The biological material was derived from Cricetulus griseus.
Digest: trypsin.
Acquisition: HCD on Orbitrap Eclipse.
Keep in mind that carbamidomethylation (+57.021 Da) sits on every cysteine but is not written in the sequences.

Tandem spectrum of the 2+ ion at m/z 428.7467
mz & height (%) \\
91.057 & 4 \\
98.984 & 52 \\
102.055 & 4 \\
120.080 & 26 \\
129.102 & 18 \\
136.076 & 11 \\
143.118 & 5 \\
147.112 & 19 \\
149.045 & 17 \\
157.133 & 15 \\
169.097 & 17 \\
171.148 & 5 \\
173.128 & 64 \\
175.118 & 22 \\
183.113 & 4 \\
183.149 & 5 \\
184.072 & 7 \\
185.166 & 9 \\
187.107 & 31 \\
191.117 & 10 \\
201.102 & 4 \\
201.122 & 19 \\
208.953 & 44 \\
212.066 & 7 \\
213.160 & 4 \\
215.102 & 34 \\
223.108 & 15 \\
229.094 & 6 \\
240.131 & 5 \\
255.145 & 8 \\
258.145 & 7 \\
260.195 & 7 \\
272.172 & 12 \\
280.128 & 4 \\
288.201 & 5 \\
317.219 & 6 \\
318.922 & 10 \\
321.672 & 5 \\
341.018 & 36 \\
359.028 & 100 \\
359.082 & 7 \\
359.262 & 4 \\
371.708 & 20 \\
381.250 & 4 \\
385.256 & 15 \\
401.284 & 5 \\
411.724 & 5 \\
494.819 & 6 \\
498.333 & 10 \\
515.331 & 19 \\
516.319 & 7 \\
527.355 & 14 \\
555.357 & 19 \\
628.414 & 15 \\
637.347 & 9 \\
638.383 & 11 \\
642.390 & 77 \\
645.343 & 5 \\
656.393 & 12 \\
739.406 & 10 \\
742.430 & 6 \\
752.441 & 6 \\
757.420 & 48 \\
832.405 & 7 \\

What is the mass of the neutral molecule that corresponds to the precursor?
Applying (m/z − 1.00728) × 2 yields 855.479 Da.

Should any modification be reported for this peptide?
No.

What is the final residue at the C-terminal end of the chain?
It is arginine (R).

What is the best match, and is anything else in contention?
VDSGLLPR
ID confidence: very high

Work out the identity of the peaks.
y1 (175.118) | a2 (187.107) | b2 (215.102) | y2-NH3 (255.145) | int. SGL (258.145) | y2 (272.172) | int. GLLP (381.250) | y3 (385.256) | y4 (498.333) | y5 (555.357) | y6 (642.390) | y7-H2O (739.406) | y7 (757.420)

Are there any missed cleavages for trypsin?
Count: 0.

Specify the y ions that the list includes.
y1, y2, y3, y4, y5, y6 and y7.

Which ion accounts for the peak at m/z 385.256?
The ion at m/z 385.256 is y3, corresponding to the last 3 residues (LPR), charge 1+.

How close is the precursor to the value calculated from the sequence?
Taking 428.7480 as the calculated m/z, the error equals -3.0 ppm.